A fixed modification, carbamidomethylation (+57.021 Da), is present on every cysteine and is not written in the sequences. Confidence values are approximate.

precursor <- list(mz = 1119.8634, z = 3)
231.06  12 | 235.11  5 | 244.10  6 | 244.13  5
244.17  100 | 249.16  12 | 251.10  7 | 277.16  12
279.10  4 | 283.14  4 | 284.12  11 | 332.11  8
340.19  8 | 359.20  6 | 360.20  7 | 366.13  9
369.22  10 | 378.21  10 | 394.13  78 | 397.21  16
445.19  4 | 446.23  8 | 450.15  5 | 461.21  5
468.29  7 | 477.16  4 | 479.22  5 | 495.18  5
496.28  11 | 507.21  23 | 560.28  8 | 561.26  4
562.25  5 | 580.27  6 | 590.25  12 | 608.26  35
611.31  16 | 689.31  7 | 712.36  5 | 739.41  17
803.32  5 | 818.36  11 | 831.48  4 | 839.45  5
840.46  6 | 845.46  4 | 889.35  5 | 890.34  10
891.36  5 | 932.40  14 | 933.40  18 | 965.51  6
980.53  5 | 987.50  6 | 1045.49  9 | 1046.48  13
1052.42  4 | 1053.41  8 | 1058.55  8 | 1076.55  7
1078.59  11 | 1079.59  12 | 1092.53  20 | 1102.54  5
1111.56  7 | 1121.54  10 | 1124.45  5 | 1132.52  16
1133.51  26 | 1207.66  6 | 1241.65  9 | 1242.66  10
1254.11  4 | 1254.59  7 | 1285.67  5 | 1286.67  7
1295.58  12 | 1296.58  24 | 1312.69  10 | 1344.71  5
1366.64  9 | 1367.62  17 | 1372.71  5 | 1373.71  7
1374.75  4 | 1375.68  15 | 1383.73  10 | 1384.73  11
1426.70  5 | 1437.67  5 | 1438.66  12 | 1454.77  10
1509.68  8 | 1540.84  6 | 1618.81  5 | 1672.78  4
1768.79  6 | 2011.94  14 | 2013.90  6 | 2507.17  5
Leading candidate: DDYLTPEGLVDKPELYAAAYSLN(deam)EENSDPK
Chance of being right: 80%
Fragment assignments: b2 231.06 | YA internal 235.11 | EN internal 244.10 | DK internal 244.13 | y2 244.17 | YL-CO internal 249.16 | YS internal 251.10 | YL internal 277.16 | DY internal 279.10 | PEG internal 284.12 | PEL internal 340.19 | y3 359.20 | YLT-H2O internal 360.20 | a3 366.13 | YLT internal 378.21 | b3 394.13 | PEGL internal 397.21 | y4 446.23 | KPEL internal 468.29 | a4 479.22 | PEGLV internal 496.28 | b4 507.21 | y5 560.28 | a5 580.27 | b5-H2O 590.25 | b5 608.26 | PEGLVD internal 611.31 | y6 689.31 | y7 818.36 | b8 891.36 | y8 933.40 | b18-NH3 2+ 987.50 | y9 1046.48 | y10 1133.51 | y23-NH3 2+ 1254.11 | y11 1296.58 | y25-H2O 2+ 1366.64 | y12 1367.62 | y25 2+ 1375.68 | b13-NH3 1426.70 | y13 1438.66 | y14 1509.68 | y15 1672.78 | y16-NH3 1768.79 | y18 2011.94 | y23-NH3 2507.17

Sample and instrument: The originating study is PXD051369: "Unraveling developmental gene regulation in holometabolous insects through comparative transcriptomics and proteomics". Biological source: Bombyx mori. Recorded for this sample: material: whole animal; time: egg, freshly laid (white); stage: egg. Protease used: trypsin. Instrument: Orbitrap Exploris 480, HCD.